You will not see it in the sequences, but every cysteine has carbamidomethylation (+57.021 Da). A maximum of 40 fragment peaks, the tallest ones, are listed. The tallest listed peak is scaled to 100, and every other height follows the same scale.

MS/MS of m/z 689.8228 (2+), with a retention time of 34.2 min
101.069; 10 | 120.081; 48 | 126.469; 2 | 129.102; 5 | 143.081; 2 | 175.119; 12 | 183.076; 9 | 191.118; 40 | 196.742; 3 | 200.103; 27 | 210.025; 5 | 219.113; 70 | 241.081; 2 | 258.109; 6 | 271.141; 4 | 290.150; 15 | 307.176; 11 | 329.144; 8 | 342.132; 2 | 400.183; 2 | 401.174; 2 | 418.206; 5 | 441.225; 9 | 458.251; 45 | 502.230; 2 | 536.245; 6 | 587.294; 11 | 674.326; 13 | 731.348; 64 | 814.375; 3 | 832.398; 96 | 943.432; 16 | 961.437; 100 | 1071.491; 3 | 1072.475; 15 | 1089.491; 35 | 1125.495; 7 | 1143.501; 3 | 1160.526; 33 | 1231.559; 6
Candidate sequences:
1. FAAQETGSEPWR, very high
Modifications: none
Monoisotopic mass: 1377.6313 Da
Mass error: -0.2 ppm
Matched intensity: 92%
Backbone bonds with an ion: 9 of 11
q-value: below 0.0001
Protein match: DUF1750-domain-containing protein (SMACR_02833, A0A8S9A2K1)
Protein's organism: Sordaria macrospora
Observed mass: 1377.631 Da
Stretches of unproven order: F1-A2, P10-W11
Fragment matches: {"101.07": "Imm-Q", "120.08": "Imm-F", "143.08": "int AA", "175.12": "y1", "191.12": "a2", "200.10": "int AQ", "219.11": "b2", "258.11": "int QE", "271.14": "int AAQ", "290.15": "b3", "329.14": "int AQE", "400.18": "int AAQE", "418.21": "b4", "441.23": "y3-NH3", "458.25": "y3", "536.25": "y9-H2O++", "587.29": "y4", "674.33": "y5", "731.35": "y6", "832.40": "y7", "943.43": "y8-H2O", "961.44": "y8", "1071.49": "y9-H2O", "1072.48": "y9-NH3", "1089.49": "y9", "1143.50": "y10-NH3", "1160.53": "y10"}

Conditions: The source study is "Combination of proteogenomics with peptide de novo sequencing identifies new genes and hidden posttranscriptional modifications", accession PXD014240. In terms of species, the sample is from Sordaria macrospora. Recorded for this sample: strain: R19027 (wild type); genotype: wild type; genome: PRJNA391581; material: mycelium; time: 7 days; medium: BMM liquid medium; method: trypsin digestion, pH 8. Protease used: trypsin.